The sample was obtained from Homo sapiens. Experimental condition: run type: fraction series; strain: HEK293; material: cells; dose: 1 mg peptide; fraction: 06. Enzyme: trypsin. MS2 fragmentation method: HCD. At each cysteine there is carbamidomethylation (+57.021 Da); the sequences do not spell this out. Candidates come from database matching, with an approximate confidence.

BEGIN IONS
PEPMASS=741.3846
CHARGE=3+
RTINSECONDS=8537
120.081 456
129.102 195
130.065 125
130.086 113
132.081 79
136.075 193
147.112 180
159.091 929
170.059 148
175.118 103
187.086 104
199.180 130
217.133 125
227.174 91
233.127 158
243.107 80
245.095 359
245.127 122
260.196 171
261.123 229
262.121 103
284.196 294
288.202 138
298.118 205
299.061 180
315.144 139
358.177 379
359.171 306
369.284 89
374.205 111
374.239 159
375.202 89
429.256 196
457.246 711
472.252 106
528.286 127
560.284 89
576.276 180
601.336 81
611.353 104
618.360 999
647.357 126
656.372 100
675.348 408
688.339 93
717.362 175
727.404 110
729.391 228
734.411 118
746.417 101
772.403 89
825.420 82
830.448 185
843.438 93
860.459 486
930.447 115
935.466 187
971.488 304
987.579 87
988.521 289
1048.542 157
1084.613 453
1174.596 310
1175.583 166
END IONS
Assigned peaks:
147.112: y1 +K
260.196: y2 +L
374.239: y3 +N
618.360: y5 +PF
746.417: y6 +Q
860.459: y7 +N
988.521: y8 +Q
1174.596: y9 +W
576.276: b5
675.348: b6 +V
772.403: b7 +P
935.466: b8 +Y
1048.542: b9 +I
129.102: y1-H2O
130.086: y1-NH3
601.336: y5-NH3
729.391: y6-NH3
843.438: y7-NH3
971.488: y8-NH3
717.362: y11-NH3++
611.353: b6-CH4SO
647.357: a6
217.133: PF-CO internal
243.107: QN internal
245.095: PM(ox) internal
245.127: PF internal
261.123: M(ox)L internal
315.144: WQ internal
358.177: PM(ox)L internal
359.171: PFN internal
374.205: PYI internal
375.202: FNL internal
457.246: PM(ox)LV internal
472.252: PFNL internal
560.284: PYIW internal
688.339: PYIWQ internal
120.081: immonium F
136.075: immonium Y
159.091: immonium W
Best match: FAPM(ox)LVPYIWQNQPFNLK (confidence 0.99)
PTMs: oxidation on M4; Chemical formula: C108H156N24O25S; Theoretical neutral mass: 2221.1394 Da; Precursor mass error: -3.3 ppm; Backbone bonds with an ion: 12 of 17; Protein's organism: Homo sapiens; Observed mass: 2221.132 Da; Stretches of unproven order: F1-L5, P14-F15